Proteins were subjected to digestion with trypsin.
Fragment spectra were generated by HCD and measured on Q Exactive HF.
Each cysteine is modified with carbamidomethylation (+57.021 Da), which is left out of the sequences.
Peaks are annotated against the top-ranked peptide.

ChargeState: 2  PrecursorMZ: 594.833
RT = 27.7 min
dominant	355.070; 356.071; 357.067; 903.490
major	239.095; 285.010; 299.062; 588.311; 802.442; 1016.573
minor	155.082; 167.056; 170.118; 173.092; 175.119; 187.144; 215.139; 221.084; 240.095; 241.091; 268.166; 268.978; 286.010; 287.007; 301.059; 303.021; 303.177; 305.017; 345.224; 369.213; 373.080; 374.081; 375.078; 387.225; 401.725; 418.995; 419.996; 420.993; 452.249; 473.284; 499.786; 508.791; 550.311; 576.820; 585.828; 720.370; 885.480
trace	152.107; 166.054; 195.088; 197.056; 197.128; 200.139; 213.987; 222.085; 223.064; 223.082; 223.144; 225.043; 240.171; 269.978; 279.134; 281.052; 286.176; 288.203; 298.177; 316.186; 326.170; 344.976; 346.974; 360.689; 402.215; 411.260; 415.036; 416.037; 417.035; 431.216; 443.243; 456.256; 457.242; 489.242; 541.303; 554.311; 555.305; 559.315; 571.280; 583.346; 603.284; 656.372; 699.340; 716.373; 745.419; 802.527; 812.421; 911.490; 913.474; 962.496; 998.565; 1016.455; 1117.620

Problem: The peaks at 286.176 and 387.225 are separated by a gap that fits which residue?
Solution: The separation is 101.049, consistent with threonine (T) at residue mass 101.048.

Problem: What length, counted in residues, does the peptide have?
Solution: Number of residues: 10.

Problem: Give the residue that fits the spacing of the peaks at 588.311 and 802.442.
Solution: The distance between the peaks is 214.131, which fits the residue mass of lysine (K) with hydroxyisobutyrylation, 214.132.

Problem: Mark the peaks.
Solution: 175.119 [y1 +R] | 288.203 [y2 +L] | 345.224 [y3 +G] | 473.284 [y4 +Q] | 588.311 [y5 +D] | 802.442 [y6 +K[+86.0368]] | 401.725 [y6 2+] | 903.490 [y7 +T] | 452.249 [y7 2+] | 1016.573 [y8 +L] | 508.791 [y8 2+] | 1117.620 [y9 +T] | 559.315 [y9 2+] | 173.092 [b2 +AT] | 286.176 [b3 +L] | 387.225 [b4 +T] | 456.256 [y4-NH3] | 571.280 [y5-NH3] | 885.480 [y7-H2O] | 443.243 [y7-H2O 2+] | 998.565 [y8-H2O] | 499.786 [y8-H2O 2+] | 550.311 [y9-H2O 2+] | 155.082 [b2-H2O] | 268.166 [b3-H2O] | 369.213 [b4-H2O] | 583.346 [b5-H2O] | 585.828 [p-H2O 2+] | 298.177 [internal TLT-H2O] | 316.186 [internal TLT] | 431.216 [internal TK[+86.0368]D]

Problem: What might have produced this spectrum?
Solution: ATLTK[+86.0368]DQGLR
P(correct): 0.90
Alternative assignments: nothing close

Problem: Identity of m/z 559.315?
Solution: You are looking at y9 2+ at m/z 559.315, which corresponds to the last 9 residues (TLTKDQGLR), charge 2+.

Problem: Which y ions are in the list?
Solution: y1, y2, y3, y4, y5, y6, y7, y8 and y9.

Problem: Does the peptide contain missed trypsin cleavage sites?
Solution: It has none.